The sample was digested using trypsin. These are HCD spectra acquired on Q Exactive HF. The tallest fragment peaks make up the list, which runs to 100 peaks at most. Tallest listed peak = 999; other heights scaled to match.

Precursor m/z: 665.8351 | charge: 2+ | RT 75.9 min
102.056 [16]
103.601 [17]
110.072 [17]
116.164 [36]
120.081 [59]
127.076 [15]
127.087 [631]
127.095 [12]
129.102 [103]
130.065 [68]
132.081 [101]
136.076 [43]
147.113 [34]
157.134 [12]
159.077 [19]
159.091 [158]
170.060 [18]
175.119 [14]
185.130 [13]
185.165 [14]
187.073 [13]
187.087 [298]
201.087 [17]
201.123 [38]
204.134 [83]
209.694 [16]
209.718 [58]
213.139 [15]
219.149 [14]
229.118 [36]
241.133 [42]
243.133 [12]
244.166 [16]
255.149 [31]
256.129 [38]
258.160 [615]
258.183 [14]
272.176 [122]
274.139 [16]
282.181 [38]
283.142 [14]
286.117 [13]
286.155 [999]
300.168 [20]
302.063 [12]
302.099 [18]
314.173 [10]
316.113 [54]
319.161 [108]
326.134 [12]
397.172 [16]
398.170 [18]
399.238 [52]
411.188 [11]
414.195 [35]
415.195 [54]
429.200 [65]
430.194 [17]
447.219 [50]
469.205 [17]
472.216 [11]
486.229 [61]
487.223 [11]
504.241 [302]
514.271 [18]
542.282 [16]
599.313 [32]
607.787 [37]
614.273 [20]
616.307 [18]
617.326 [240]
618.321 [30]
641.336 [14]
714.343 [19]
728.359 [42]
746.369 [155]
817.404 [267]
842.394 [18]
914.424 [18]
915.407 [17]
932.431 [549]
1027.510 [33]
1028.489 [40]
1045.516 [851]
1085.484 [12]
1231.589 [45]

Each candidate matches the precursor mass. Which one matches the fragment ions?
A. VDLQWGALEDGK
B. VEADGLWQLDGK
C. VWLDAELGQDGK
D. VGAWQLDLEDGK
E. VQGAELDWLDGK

The peptide is VWLDAELGQDGK (C). b and y ions that find a matching peak: 5 for A, 7 for B, 16 for C, 6 for D and 6 for E.

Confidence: secure, 99%
Fragment annotation: 102.056 [immonium E], 129.102 [y1-H2O], 147.113 [y1], 159.077 [internal-DA-CO], 159.091 [immonium W], 187.073 [internal-DA], 201.087 [internal-AE], 201.123 [internal-LD-CO], 204.134 [y2], 229.118 [internal-LD], 243.133 [internal-EL], 258.160 [a2], 272.176 [internal-WL-CO], 286.155 [b2], 300.168 [internal-WL], 314.173 [internal-AEL], 316.113 [internal-DAE], 319.161 [y3], 399.238 [b3], 414.195 [internal-LGQD], 415.195 [internal-WLD], 429.200 [internal-LDAE], 430.194 [y4-NH3], 447.219 [y4], 486.229 [y5-H2O], 504.241 [y5], 514.271 [b4], 599.313 [y6-H2O], 607.787 [y11-NH3 2+], 616.307 [y11 2+], 617.326 [y6], 714.343 [b6], 728.359 [y7-H2O], 746.369 [y7], 817.404 [y8], 914.424 [y9-H2O], 915.407 [y9-NH3], 932.431 [y9], 1027.510 [y10-H2O], 1028.489 [y10-NH3], 1045.516 [y10], 1231.589 [y11]